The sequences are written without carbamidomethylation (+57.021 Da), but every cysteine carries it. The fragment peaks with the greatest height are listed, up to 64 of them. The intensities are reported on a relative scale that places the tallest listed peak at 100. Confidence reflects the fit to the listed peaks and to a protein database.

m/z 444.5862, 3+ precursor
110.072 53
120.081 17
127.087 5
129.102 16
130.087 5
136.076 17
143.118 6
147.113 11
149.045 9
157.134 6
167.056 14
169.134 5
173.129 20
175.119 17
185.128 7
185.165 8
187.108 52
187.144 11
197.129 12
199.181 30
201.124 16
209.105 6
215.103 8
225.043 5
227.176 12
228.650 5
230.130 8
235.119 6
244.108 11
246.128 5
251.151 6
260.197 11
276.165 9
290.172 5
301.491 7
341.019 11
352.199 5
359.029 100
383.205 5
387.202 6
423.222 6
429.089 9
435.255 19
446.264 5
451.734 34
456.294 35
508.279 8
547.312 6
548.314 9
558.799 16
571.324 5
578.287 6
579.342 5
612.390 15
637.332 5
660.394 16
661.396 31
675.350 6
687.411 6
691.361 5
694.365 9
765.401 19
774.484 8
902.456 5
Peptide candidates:
* SLPHVINPVEAR	20%
* KKAFANPEDALK	5%
Different peptides fit this precursor.
Assignments under the best match:
imm H: 110.072
a2: 173.129
y1: 175.119
b2: 201.124
y5: 571.324

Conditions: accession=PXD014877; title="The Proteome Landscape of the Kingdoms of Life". Conditions of this sample: organism: Gallus gallus; fraction: high-pH fraction 7. Protease: trypsin. Fragmentation by HCD; spectra measured on Q Exactive.